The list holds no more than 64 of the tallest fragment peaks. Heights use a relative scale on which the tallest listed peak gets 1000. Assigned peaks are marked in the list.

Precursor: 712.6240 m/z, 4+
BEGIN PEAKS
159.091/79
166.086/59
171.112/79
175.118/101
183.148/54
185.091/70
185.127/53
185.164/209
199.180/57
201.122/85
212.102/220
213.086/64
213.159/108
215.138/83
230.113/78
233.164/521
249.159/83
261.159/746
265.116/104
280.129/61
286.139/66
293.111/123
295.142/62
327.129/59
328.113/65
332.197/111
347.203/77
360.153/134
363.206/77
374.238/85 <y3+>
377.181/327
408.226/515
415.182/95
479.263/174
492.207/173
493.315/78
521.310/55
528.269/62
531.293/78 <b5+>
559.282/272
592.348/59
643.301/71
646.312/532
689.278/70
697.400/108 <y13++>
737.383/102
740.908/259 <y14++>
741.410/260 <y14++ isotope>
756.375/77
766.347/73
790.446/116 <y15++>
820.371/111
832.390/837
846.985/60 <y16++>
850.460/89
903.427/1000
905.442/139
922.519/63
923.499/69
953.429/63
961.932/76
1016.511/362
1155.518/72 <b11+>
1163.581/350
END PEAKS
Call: FAQALSGMGYELVSGGTENHLVLVNLK [possible]; or FAQALAGM(+15.99)GYELVSGGTENHLVLVNLK [unlikely]
Another sequence also explains some of the peaks.

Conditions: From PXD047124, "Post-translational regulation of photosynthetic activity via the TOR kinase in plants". The sample was obtained from Nicotiana benthamiana. Recorded for this sample: material: leaf; treatment: biotin labelling; time: 30 min; extract: streptavidin enrichment of biotinylated proteins. The protease here was trypsin. Instrument = Q Exactive; fragmentation = HCD.